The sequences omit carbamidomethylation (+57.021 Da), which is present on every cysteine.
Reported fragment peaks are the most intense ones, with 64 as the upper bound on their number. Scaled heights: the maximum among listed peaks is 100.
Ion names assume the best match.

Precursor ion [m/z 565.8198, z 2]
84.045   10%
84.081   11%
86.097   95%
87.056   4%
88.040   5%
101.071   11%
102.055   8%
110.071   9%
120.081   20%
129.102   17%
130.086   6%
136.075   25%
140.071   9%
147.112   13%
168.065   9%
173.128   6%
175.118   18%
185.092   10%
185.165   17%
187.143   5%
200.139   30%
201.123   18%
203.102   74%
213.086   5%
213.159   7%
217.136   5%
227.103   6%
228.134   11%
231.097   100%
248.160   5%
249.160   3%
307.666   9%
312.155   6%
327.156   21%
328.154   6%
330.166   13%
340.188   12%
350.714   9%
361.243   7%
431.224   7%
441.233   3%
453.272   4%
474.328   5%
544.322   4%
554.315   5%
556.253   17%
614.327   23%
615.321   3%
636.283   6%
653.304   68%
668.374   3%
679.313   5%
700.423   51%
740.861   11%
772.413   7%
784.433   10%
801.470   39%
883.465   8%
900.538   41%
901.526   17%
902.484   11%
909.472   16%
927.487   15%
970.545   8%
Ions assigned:
immonium E-H2O	84.045
immonium K-NH3	84.081
immonium L/I	86.097
immonium E	102.055
y(1)-H2O	129.102
y(1)-NH3	130.086
y(1)	147.112
internal-VT-CO	173.128
internal-VT	201.123
a(2)	203.102
b(2)-H2O	213.086
internal-PE	227.103
b(2)	231.097
y(2)	248.160
b(3)-H2O	312.155
b(3)	330.166
internal-PEL	340.188
y(6) 2+	350.714
y(3)	361.243
internal-TPEL	441.233
internal-PELL	453.272
y(4)	474.328
internal-PELLT	554.315
y(6)	700.423
y(7)	801.470
y(8)	900.538
Proposed sequence: TEVTPELLTK
Confidence in the match: 99%
Mods: none
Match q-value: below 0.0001
Protein: La protein homolog (100121050, A0A7M7IYU5)
Protein positions: 61-70
Neutral mass: 1129.625 Da
Residues whose order the peaks leave open: T1-E2, P5-E6
Probably mixed in: VLSRPDASTLPSMYR [z=3] - y(1) 175.118, b(2) 213.159, y(4) 556.253, y(5) 653.304, b(6) 668.374, b(9) 927.487

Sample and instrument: This one is from Nasonia vitripennis. For digestion, trypsin was used. Spectra from Q Exactive HF.